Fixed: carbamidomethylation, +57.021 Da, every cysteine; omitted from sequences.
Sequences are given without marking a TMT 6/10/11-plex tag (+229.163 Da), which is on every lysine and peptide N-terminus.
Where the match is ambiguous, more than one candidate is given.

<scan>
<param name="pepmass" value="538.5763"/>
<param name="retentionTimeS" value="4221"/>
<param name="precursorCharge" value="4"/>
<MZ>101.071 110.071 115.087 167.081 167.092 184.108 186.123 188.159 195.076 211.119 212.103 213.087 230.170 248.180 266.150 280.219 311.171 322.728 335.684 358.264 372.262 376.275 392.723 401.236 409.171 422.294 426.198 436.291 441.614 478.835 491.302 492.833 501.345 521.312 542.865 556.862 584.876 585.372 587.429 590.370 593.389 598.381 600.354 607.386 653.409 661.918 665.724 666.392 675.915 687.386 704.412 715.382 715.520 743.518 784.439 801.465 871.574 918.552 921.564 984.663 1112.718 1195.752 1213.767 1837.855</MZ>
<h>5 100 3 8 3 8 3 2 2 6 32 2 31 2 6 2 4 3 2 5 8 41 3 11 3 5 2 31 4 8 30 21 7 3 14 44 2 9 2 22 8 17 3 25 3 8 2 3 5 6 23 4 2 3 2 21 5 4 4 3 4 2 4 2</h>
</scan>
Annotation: y1 = 376.275, y2 = 491.302, y3 = 590.370, y4 = 704.412, y5 = 801.465, y5(2+) = 401.236, b1 = 587.429, b2(2+) = 322.728, b3 = 743.518, b3(2+) = 372.262, b4 = 871.574, b4(2+) = 436.291, b5 = 984.663, b5(2+) = 492.833, b6 = 1112.718, b6(2+) = 556.862, b7 = 1213.767, b7(2+) = 607.386, b8(2+) = 675.915, b10(3+) = 521.312, y1-H2O = 358.264, y4-NH3 = 687.386, y5-NH3 = 784.439, y5-NH3(2+) = 392.723, b7-H2O = 1195.752, b7-H2O(2+) = 598.381, a3 = 715.520, int PN-CO = 184.108, int PN = 212.103, int PNV = 311.171, int PNVD = 426.198, Q immonium = 101.071, H immonium = 110.071, cleaved tag = 230.170
Candidate sequences:
  KGVQLQTHPNVDK (99%)
PTMs: only the fixed ones
Theoretical neutral mass: 2150.2780 Da
Bond coverage: 12 of 12
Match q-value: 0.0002
Species: Mus musculus
Measured neutral mass: 2150.276 Da

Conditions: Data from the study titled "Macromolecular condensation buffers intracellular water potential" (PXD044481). Sample species: Mus musculus. Sample details: material: primary lung fibroblasts; tmt channels: control, hypoosmotic, hyperosmotic, low temperature, high temperature (duplicates) mixed in one run. The sample was digested using trypsin. Fragment spectra were generated by HCD and measured on Q Exactive.